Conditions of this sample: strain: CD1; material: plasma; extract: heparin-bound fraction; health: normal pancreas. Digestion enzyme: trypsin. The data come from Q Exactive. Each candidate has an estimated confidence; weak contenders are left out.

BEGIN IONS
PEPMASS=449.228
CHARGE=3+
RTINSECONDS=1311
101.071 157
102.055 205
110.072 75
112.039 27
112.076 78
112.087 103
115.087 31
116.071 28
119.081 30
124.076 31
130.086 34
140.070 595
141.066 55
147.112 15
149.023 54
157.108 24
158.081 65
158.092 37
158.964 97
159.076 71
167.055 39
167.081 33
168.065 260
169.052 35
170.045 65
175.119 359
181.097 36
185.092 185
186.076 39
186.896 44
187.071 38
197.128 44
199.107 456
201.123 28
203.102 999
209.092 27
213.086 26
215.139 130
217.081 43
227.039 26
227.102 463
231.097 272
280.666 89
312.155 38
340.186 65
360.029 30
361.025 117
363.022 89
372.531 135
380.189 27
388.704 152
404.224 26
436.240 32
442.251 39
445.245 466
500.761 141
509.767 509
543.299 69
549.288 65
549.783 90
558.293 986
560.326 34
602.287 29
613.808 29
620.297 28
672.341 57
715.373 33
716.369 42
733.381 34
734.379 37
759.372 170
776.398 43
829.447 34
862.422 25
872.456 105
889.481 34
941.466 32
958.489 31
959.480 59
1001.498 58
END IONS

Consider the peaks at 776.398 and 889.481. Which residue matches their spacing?
They sit 113.083 apart, and that matches leucine or isoleucine (L/I) (residue mass 113.084).

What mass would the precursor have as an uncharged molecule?
(m/z − 1.00728) × 3 = 1344.662 Da.

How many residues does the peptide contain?
Residues: 11.

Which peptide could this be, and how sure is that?
TEPELSETQRR
Match confidence: firm

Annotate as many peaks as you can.
* 175.119 = y(1)
* 560.326 = y(4)
* 280.666 = y(4)++
* 776.398 = y(6)
* 388.704 = y(6)++
* 889.481 = y(7)
* 445.245 = y(7)++
* 509.767 = y(8)++
* 558.293 = y(9)++
* 372.531 = y(9)+++
* 231.097 = b(2)
* 157.108 = y(1)-H2O
* 158.092 = y(1)-NH3
* 442.251 = y(3)-NH3
* 543.299 = y(4)-NH3
* 672.341 = y(5)-NH3
* 759.372 = y(6)-NH3
* 380.189 = y(6)-NH3++
* 872.456 = y(7)-NH3
* 436.240 = y(7)-H2O++
* 1001.498 = y(8)-NH3
* 500.761 = y(8)-H2O++
* 549.288 = y(9)-H2O++
* 549.783 = y(9)-NH3++
* 613.808 = y(10)-H2O++
* 213.086 = b(2)-H2O
* 203.102 = a(2)
* 199.107 = EP-CO internal
* 201.123 = LS internal
* 209.092 = EP-H2O internal
* 217.081 = SE internal
* 227.102 = EP internal
* 340.186 = PEL internal
* 101.071 = immonium Q
* 102.055 = immonium E
* 112.087 = immonium R-NH3